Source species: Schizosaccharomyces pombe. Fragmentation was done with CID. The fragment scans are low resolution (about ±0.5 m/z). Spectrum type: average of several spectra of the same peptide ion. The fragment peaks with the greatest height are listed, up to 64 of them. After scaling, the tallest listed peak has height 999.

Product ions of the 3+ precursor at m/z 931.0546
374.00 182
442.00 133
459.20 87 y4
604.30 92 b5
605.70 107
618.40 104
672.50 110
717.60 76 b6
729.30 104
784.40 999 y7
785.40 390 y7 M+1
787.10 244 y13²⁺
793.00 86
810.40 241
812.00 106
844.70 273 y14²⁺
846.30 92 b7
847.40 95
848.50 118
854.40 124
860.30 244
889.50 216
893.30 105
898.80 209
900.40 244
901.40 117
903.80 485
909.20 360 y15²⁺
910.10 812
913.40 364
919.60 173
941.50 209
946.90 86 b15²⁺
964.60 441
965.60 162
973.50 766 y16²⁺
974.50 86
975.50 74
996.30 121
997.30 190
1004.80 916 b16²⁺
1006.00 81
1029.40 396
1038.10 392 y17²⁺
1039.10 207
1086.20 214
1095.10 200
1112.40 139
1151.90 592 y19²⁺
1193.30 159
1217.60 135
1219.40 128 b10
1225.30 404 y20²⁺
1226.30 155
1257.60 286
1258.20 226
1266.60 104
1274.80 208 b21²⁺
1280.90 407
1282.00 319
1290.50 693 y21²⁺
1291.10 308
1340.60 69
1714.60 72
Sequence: IVEM(ox)DLEEEDM(ox)M(ox)HQNDPNNQSPK
P(correct): 99%
Formula: C111H175N31O47S3
Theoretical neutral mass: 2790.1419 Da
Intensity explained: 42%